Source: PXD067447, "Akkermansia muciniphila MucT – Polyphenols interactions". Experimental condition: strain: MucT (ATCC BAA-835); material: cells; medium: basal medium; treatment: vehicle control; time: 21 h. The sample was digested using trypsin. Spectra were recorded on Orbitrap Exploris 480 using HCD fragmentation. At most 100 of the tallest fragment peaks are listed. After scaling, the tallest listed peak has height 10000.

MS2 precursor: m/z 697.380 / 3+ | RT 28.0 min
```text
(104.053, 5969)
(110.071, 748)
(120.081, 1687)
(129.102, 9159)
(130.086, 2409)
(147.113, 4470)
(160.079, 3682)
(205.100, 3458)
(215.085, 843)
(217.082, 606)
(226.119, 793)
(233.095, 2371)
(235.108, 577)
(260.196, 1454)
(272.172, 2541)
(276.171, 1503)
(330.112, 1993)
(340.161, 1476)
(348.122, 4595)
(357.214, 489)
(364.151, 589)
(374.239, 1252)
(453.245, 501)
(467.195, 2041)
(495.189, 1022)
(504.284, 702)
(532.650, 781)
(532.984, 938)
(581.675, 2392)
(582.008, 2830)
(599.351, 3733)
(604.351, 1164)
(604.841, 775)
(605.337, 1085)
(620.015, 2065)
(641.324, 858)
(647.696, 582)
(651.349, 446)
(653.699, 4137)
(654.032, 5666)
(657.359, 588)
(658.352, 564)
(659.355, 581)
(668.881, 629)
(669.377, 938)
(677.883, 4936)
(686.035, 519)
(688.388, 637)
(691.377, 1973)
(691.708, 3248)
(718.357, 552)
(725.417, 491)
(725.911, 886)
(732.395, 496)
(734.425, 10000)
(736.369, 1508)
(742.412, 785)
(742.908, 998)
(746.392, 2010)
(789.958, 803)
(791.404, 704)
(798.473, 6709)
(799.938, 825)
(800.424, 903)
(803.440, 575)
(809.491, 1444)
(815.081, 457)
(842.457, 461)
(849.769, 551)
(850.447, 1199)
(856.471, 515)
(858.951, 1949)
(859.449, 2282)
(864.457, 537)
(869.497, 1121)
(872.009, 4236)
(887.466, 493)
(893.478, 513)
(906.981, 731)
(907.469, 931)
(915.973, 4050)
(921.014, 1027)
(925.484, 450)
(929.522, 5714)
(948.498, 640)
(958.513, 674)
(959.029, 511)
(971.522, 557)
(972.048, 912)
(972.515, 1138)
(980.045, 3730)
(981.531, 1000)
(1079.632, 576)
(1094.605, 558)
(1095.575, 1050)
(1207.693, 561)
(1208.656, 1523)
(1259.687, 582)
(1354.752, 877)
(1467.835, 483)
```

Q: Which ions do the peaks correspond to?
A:
147.113: y1
260.196: y2
374.239: y3
599.351: y5
809.491: y7
1079.632: y9
1207.693: y10
604.351: y10^2
1354.752: y11
677.883: y11^2
1467.835: y12
734.425: y12^2
798.473: y13^2
872.009: y14^2
581.675: y14^3
929.522: y15^2
620.015: y15^3
980.045: y16^2
653.699: y16^3
233.095: b2
348.122: b3
495.189: b4
736.369: b6
641.324: b10^2
746.392: b12^2
858.951: b14^2
915.973: b15^2
972.515: b16^2
129.102: y1-18
130.086: y1-17
357.214: y3-17
669.377: y11-17^2
725.911: y12-17^2
789.958: y13-17^2
921.014: y15-17^2
971.522: y16-17^2
215.085: b2-18
330.112: b3-18
718.357: b6-18
205.100: a2
467.195: a4
691.377: prec-18^3
691.708: prec-17^3
217.082: TD internal
226.119: PQ internal
276.171: FK internal
340.161: PQN internal
364.151: TDF internal
453.245: LPQN internal
504.284: DFKL internal
104.053: immonium M
120.081: immonium F
582.008: y14^3 13C
654.032: y16^3 13C
859.449: b14^2 13C

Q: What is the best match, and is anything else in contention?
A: MTDFKLFQNRPLPQNIK
Assignment confidence: secure